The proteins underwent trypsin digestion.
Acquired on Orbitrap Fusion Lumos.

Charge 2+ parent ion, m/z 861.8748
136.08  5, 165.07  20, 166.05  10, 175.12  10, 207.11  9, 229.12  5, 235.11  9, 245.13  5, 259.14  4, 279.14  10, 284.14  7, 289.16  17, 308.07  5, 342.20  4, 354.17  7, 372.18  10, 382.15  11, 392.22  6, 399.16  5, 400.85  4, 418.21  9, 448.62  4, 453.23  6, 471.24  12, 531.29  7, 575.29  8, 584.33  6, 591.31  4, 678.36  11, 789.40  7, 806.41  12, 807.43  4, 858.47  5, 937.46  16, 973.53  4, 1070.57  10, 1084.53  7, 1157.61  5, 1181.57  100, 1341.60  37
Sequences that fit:
- AYM[+15.9949]C[+57.0215]PFMQFIEGGR - 0.99
Calculated mass: 1721.7364 Da; Mass error: -0.8 ppm; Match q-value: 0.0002; Measured neutral mass: 1721.735 Da
Fragment annotation: 136.08 Imm-Y, 175.12 y1, 207.11 a2, 235.11 b2, 245.13 internal-PF, 289.16 y3, 308.07 internal-M[+15.9949]C[+57.0215], 382.15 b3, 418.21 y4, 531.29 y5, 678.36 y6, 789.40 y7-NH3, 806.41 y7, 937.46 y8, 1084.53 y9, 1181.57 y10, 1341.60 y11